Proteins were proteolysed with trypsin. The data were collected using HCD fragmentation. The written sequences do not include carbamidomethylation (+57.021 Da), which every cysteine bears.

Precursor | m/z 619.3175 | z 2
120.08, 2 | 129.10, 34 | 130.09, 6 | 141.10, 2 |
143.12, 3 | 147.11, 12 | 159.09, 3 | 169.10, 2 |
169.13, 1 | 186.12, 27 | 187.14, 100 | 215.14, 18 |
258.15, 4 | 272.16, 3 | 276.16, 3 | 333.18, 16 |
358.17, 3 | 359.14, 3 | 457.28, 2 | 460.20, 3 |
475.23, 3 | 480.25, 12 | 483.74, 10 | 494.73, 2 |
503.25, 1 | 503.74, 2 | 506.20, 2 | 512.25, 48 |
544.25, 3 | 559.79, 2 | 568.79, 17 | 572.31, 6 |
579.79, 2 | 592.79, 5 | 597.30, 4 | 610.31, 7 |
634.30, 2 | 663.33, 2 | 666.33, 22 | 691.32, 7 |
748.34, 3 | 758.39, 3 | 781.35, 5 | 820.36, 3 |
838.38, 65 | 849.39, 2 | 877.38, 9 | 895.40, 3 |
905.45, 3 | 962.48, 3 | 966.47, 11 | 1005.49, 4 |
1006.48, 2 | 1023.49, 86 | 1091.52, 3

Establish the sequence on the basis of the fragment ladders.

The precursor appears at m/z 619.3175 with charge 2+; its neutral mass is 1236.620 Da.

Start at 19.018 (water plus a proton) and follow the y series from the C-terminus:
y1 147.11: +128.09 = K
y2 276.16: +129.05 = E
y3 333.18: +57.02 = G
y4 480.25: +147.07 = F
y5 666.33: +186.08 = W
y6 781.35: +115.02 = D
y7 838.38: +57.03 = G
y8 966.47: +128.09 = K
y9 1023.49: +57.02 = G
Final y -> MH+: 214.14 = possibly L/I + T

Series: b; read from: N-terminus; start: a proton (1.007):
b2 215.14: +214.13 = possibly L/I + T
b3 272.16: +57.02 = G
b5 457.28: +185.12 = possibly G + K
b6 572.31: +115.03 = D
b7 758.39: +186.08 = W
b8 905.45: +147.06 = F
b9 962.48: +57.03 = G
b10 1091.52: +129.04 = E
Subtracting water and the last b ion from MH+: 128.10 = K

That gives [gap 214.13]GKGDWFGEK; these steps do not settle the rest.

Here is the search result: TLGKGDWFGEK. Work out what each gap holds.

214.13 Da is TL, whose residues add up to 214.132.
The peptide's calculated mass is 1236.614 Da.

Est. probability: 99%
Ion assignments: a2 187.14; y9 1023.49; y7 838.38; y9^2 512.25; y1-H2O 129.10; int. GK 186.12; y5 666.33; b2 215.14; y10^2 568.79; y3 333.18; y4 480.25; y1 147.11; y8 966.47; y8^2 483.74; p-H2O^2 610.31; y1-NH3 130.09; b6 572.31; y6 781.35; y9-H2O 1005.49; y2-H2O 258.15; int. GKGD 358.17; y2 276.16; b3 272.16; b10 1091.52; b9 962.48; int. GDW 359.14; b8 905.45; b7 758.39; Imm-W 159.09; y8-NH3^2 475.23; y7-H2O 820.36; int. GDWF 506.20; y9-NH3^2 503.74; Imm-F 120.08; b5 457.28; y10-H2O^2 559.79; y9-H2O^2 503.25